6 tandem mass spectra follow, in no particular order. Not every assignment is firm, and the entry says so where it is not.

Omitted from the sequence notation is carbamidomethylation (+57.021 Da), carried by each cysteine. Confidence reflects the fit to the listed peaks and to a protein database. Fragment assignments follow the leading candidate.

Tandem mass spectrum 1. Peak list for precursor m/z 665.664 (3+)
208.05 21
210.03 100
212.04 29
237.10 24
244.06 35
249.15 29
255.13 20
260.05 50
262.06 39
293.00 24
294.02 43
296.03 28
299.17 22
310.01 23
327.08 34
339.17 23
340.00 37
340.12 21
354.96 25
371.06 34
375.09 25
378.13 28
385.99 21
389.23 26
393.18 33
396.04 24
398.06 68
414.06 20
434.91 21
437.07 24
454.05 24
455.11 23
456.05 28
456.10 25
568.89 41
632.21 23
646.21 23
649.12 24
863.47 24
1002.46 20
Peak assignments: none made
Match: no confident match

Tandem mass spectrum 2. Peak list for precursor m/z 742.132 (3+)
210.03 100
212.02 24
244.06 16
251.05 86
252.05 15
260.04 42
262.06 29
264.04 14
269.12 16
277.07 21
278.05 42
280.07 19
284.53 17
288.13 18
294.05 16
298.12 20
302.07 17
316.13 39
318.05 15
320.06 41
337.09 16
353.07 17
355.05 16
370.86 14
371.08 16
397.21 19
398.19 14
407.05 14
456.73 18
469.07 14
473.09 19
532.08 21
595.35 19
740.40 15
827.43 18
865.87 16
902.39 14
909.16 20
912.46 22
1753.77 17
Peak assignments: none made
Match: no confident match

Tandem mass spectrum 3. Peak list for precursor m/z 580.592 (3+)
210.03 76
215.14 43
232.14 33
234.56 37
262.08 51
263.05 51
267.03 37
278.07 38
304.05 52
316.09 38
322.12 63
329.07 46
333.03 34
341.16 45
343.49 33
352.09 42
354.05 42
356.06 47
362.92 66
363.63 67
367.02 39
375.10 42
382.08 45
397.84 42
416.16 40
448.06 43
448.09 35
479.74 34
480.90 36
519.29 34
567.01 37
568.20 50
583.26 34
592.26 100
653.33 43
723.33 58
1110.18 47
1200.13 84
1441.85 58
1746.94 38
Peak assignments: none made
Match: unidentified

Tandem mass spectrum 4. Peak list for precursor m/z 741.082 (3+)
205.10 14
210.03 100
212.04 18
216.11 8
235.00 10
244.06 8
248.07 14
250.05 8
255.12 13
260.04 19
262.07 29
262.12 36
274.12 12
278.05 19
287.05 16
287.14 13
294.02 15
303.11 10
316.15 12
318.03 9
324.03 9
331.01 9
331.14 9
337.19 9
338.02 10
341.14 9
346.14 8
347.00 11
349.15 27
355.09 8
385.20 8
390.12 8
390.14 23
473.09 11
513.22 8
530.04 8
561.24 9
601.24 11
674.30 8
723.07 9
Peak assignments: none made
Match: unidentified

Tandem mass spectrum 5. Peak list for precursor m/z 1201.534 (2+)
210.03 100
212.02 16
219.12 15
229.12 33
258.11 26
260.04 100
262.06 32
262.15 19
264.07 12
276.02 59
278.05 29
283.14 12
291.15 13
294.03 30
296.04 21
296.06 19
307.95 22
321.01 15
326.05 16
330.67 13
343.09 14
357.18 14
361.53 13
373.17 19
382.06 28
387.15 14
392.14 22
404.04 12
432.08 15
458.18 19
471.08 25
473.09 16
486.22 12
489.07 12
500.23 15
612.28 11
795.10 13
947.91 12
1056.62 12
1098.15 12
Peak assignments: none made
Match: no peptide assigned

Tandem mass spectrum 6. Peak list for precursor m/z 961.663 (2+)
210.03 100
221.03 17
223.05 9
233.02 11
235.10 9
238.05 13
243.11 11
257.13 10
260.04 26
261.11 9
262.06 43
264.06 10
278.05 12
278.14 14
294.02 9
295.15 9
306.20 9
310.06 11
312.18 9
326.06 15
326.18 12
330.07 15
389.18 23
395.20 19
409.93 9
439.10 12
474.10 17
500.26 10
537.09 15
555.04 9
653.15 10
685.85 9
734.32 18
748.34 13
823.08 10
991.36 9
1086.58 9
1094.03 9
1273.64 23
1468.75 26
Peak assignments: none made
Match: unknown

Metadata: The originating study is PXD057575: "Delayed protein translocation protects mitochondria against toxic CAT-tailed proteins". The sample material stems from Saccharomyces cerevisiae. GFP-Trap magnetic bead immunoprecipitation of NS-mtGFP from yeast lysates, two-step on-bead trypsin digest, C18 stage tips; nano-LC (Acclaim PepMap C18, 50 cm, 360 min gradient) on Impact II Q-TOF, data-dependent MS/MS. Digestion enzyme: trypsin. Instrument of acquisition: impact II. Multiply charged fragments may be listed at their singly charged m/z, since the data were charge-deconvoluted.